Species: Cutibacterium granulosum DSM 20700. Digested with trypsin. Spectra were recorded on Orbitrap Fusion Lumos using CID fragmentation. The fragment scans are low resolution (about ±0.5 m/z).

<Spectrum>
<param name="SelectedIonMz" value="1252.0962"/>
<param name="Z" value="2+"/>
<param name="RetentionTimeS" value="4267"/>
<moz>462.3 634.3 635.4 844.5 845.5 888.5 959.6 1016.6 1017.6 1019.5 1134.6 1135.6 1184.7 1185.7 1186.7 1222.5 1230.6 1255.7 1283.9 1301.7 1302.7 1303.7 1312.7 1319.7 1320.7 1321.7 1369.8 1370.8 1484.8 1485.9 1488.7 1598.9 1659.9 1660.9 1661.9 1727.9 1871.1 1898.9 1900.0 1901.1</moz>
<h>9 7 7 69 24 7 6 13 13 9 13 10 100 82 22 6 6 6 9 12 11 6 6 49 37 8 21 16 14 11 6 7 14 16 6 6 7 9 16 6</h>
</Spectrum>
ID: AAGYEIGDELDGGAPAGDPLTAWTR
Match confidence: very likely, 90%
Mods: none
Calculated monoisotopic mass: 2502.1663 Da
Precursor error: +4.6 ppm
Intensity explained: 81%
Bonds covered: 10 of 24
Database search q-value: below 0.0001
Protein: Succinate dehydrogenase (sdhA, A0A9X5LTU8)
Residues: 7-31
Taxon: Cutibacterium granulosum
Neutral mass: 2502.178 Da
Order not fixed by the main ion series: A1-I6, G7-L10, P15-A16, P19-A22, W23-R25
Assignments:
y_3 462.3
y_7 844.5
y_7 isotope 845.5
b_9-18 888.5
y_8 959.6
y_9 1016.6
b_10 1019.5
b_11 1134.6
b_11 isotope 1135.6
y_11 1184.7
y_11 isotope 1185.7
b_13-18 1230.6
y_12 1255.7
b_14-18 1301.7
b_14-18 isotope 1302.7
y_13 1312.7
b_14 1319.7
b_14 isotope 1320.7
y_14 1369.8
y_14 isotope 1370.8
y_15 1484.8
y_15 isotope 1485.9
b_18 1659.9
b_18 isotope 1660.9
y_19 1898.9